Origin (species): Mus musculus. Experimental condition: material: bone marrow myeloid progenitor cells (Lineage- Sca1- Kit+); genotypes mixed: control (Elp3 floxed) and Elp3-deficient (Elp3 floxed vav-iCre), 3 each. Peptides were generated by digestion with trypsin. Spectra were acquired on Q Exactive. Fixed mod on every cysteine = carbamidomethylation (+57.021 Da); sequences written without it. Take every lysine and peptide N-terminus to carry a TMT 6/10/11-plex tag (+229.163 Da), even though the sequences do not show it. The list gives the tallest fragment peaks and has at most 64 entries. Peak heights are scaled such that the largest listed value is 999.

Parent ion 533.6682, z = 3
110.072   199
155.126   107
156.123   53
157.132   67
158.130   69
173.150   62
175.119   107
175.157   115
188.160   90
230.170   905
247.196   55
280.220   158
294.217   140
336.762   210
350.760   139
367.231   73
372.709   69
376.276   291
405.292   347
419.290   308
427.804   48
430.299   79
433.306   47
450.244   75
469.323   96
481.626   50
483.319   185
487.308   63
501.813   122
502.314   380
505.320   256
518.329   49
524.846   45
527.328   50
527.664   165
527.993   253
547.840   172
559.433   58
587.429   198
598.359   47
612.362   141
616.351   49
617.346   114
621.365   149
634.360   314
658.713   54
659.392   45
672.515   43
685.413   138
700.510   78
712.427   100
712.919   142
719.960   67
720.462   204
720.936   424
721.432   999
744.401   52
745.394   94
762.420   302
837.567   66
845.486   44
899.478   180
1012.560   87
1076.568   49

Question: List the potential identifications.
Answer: KLHQEEK
Posterior probability: 99%
Other candidates: none in contention

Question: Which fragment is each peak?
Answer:
Imm-H: 110.07
cleaved tag: 230.17
b1++: 294.22
b2++: 350.76
y4-H2O++: 372.71
y1+: 376.28
b3++: 419.29
y5++: 450.24
b4++: 483.32
y2-H2O+: 487.31
y2+: 505.32
precursor-H2O+++: 527.66
precursor-NH3+++: 527.99
b5++: 547.84
a1+: 559.43
b1+: 587.43
b6++: 612.36
y3-H2O+: 616.35
y3+: 634.36
a2+: 672.52
b2+: 700.51
y4-NH3+: 745.39
y4+: 762.42
b3+: 837.57
y5+: 899.48
y6+: 1012.56

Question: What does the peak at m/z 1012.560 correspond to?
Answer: Peak m/z 1012.560 -> y6+: the last 6 residues (LHQEEK), charge 1+.

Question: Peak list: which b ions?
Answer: b1, b2, b3, b4, b5 and b6.

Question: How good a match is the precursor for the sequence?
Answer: Compared with the calculated m/z (533.6660), the error amounts to +4.2 ppm.

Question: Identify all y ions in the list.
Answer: y1, y2, y3, y4, y5 and y6.